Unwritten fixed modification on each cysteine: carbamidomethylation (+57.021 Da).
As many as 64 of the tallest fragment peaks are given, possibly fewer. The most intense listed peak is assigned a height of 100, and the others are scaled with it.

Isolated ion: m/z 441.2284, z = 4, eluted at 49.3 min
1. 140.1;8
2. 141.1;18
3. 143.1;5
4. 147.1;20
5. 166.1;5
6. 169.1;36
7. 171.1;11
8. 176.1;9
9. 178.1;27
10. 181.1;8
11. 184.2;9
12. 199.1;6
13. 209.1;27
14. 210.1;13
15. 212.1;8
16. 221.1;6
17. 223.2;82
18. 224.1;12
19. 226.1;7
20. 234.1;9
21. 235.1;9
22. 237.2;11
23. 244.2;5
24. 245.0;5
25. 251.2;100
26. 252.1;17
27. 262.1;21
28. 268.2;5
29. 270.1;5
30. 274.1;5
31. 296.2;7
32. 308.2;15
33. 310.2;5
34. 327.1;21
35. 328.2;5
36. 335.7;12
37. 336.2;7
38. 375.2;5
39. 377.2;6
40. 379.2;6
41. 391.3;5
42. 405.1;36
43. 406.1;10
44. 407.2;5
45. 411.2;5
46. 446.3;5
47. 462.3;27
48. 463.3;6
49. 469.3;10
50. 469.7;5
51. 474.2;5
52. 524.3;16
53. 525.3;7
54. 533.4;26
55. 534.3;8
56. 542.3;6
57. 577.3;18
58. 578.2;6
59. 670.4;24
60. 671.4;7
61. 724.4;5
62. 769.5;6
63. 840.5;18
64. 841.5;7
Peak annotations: {"y1 +K": 147.1, "y2 +D": 262.1, "y3 +L": 375.2, "y5 +AS": 533.4, "y6 +H": 670.4, "y6++": 335.7, "y7 +V": 769.5, "y8 +A": 840.5, "y9++ +P": 469.3, "b2 +HL": 251.2, "b5 +PND": 577.3, "b6 +F": 724.4, "y2-H2O": 244.2, "a2": 223.2, "y4 or b4": 462.3, "y5 M+1": 534.3, "b5 M+1": 578.2, "y6 M+1": 671.4, "y8 M+1": 841.5}
Plausible peptides:
* HLPNDFTPAVHASLDK | 99%
Mods: none | Calculated monoisotopic mass: 1760.8846 Da | Precursor error: -0.1 ppm | Termini: one end was not made by the enzyme

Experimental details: enzyme=trypsin. MS/MS fragmentation: HCD. MS2 resolution: low (0.5 m/z tolerance).